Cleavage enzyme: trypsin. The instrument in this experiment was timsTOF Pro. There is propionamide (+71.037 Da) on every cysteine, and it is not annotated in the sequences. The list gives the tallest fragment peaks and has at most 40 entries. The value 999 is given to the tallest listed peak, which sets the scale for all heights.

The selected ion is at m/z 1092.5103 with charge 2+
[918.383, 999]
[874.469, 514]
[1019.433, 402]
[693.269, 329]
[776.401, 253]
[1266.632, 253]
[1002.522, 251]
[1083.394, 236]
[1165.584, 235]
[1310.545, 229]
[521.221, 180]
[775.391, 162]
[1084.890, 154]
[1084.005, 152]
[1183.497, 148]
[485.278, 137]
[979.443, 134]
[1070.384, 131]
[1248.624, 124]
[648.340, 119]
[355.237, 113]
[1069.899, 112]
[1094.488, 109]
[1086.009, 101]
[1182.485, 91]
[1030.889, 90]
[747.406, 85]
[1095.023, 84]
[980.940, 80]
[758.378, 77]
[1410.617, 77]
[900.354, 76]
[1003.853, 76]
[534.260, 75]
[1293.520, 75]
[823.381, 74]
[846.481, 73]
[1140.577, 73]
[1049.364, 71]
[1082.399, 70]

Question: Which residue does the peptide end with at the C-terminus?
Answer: Lysine (K)

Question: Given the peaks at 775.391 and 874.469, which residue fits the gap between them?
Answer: Gap 99.078: valine (V), residue mass 99.068.

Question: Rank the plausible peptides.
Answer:
  ILQEYQVQYTPQGDSDN[+0.9840]GK	fairly high

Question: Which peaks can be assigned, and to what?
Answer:
y5 521.221
y7 693.269
y9 918.383
y10 1019.433
y11 1182.485
y12 1310.545
y17 2+ 979.443
b3 355.237
b6 775.391
b7 874.469
b8 1002.522
b9 1165.584
b10 1266.632
y9-H2O 900.354
y12-NH3 1293.520
b6-NH3 758.378
b10-H2O 1248.624
a6 747.406
precursor-NH3 2+ 1084.005

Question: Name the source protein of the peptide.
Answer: Glutaminase kidney isoform, mitochondrial (GLS, O94925), residues 638 to 656.

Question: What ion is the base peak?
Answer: The peak at m/z 918.383 is assigned to y9, which represents the last 9 residues (PQGDSDNGK), charge 1+.